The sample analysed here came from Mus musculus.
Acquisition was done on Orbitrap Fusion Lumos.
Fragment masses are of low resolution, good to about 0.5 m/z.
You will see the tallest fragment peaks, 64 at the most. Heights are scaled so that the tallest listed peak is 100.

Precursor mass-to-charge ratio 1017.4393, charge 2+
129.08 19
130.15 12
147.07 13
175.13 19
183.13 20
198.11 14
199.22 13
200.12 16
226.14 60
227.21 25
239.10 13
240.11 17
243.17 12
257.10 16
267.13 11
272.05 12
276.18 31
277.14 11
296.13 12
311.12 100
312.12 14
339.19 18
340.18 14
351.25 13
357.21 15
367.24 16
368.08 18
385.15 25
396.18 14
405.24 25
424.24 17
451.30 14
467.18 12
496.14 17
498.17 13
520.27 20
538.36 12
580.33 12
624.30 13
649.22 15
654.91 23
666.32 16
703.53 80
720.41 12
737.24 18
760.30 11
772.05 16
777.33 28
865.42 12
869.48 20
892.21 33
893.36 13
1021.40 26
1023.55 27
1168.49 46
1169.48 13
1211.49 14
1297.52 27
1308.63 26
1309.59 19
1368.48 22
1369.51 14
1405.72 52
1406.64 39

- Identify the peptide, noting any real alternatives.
  1) (pyro)-QAQLNQAEFEDQEDETR (99%)

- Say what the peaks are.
  y1 (175.13); b2 (183.13); y2 (276.18); b3 (311.12); a4 (396.18); y3 (405.24); b4 (424.24); y4 or b5-H2O (520.27); b5 (538.36); b6 (666.32); b7-NH3 (720.41); b7 (737.24); y6-NH3 (760.30); y6 (777.33); y7 (892.21); y7+i (893.36); y8 (1021.40); y9 (1168.49); y9+i (1169.48); y10 (1297.52); y11 (1368.48); y11+i (1369.51)

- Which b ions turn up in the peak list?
  b2, b3, b4, b5, b6 and b7.